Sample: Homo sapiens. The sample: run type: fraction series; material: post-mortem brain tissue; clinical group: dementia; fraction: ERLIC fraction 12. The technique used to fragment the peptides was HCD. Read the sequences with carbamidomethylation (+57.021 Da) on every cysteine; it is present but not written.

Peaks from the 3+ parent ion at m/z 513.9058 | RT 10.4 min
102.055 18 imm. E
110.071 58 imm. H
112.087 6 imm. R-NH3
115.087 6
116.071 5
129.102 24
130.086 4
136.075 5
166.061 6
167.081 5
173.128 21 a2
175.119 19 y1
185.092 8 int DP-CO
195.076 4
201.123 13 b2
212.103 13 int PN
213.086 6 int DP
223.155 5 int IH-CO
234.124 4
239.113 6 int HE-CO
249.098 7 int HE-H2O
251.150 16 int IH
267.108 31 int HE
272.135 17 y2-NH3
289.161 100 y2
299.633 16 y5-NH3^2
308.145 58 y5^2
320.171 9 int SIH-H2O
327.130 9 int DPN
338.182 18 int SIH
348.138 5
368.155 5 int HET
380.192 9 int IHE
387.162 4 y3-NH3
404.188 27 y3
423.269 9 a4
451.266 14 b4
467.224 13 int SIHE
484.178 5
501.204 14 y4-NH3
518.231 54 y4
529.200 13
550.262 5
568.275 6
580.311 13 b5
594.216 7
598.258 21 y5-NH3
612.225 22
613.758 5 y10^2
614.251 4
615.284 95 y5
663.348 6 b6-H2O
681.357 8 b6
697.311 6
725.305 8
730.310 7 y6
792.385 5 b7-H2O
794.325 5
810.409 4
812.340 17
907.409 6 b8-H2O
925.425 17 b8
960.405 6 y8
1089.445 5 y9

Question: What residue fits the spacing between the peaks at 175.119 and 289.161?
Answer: A gap of 114.042 fits asparagine (N), residue mass 114.043.

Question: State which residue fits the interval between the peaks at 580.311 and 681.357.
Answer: Spacing 101.046 -> threonine (T), residue mass 101.048.

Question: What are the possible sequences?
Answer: LSIHETEDPNDNR
Reliability: 99%

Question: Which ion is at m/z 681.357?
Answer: At m/z 681.357 the ion is b6, which denotes the first 6 residues (LSIHET), charge 1+.

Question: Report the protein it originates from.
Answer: Sodium/potassium-transporting ATPase subunit alpha-3 (ATP1A3, P13637), residues 480 to 492.

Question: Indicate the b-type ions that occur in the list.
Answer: b2, b4, b5, b6 and b8.